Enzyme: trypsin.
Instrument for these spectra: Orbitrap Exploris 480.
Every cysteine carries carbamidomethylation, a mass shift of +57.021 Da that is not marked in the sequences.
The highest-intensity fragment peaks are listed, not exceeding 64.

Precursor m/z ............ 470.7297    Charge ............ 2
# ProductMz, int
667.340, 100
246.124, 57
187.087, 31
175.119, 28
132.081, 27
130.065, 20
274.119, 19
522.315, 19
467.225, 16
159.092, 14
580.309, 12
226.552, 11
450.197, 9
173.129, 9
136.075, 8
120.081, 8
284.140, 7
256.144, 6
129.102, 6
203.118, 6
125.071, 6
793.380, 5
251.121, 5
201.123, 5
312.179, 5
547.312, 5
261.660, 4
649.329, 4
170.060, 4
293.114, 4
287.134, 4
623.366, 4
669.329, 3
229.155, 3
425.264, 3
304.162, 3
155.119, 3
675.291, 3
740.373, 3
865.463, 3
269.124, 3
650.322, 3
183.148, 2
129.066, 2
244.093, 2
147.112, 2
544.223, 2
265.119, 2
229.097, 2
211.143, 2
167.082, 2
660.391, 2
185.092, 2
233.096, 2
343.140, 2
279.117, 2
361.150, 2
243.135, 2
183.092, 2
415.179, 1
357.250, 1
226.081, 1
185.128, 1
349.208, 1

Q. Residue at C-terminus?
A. Arginine, written R.

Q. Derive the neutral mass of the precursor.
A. With 1.00728 as the proton mass, (m/z − 1.00728) × 2 = 939.445 Da.

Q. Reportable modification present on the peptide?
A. No reportable modification.

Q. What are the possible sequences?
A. SWSIYER
Conf.: 99%

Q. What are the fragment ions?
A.
y5: 667.340
a2: 246.124
y1: 175.119
b2: 274.119
y3: 467.225
imm(W): 159.092
y4: 580.309
y3-NH3: 450.197
int(SI-CO): 173.129
imm(Y): 136.075
int(SI): 201.123
y5-H2O: 649.329
int(YE): 293.114
y2-NH3: 287.134
y2: 304.162
int(YE-CO): 265.119
b3-H2O: 343.140
b3: 361.150